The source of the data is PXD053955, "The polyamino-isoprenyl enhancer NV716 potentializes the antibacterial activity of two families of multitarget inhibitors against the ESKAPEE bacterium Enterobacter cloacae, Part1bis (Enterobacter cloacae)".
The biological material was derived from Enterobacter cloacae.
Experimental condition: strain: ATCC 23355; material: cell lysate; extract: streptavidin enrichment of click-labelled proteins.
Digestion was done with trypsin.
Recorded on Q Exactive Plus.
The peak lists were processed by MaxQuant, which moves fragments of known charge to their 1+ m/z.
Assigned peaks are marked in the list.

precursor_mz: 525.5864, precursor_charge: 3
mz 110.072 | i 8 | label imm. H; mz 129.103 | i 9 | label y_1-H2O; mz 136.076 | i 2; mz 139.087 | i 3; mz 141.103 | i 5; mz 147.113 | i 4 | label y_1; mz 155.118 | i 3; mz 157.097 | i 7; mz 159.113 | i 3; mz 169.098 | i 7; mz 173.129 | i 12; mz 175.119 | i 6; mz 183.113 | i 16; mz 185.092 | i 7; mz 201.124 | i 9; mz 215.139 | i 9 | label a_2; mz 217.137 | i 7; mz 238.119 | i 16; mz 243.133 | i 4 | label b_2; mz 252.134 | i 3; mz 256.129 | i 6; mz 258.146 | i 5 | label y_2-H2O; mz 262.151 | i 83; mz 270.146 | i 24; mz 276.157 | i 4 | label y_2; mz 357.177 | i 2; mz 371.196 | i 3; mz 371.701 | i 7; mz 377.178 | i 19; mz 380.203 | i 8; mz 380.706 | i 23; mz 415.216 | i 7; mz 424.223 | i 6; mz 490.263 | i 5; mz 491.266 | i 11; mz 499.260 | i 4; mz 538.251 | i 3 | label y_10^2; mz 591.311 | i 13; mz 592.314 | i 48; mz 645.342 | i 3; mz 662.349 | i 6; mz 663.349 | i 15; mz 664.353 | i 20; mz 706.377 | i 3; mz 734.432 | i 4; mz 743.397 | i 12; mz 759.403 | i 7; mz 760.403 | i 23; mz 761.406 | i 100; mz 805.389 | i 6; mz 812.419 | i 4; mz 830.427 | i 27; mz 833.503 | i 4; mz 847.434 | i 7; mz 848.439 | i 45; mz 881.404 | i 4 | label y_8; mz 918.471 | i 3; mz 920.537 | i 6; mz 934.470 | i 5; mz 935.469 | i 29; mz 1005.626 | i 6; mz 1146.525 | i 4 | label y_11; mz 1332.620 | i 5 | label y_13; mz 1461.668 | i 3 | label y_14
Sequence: IESVAGHANFSADEK, probability 90%
Calculated mass: 1573.7372 Da
Mass error: +0.1 ppm
Explained intensity: 8%
From protein: 2-oxoglutarate dehydrogenase E1 component (sucA, A0A7H8UJN6)
Position in protein: 188-202
Organism: Enterobacter cloacae
Residues the ladder does not order: S3-V4, G6-H7, A8-D13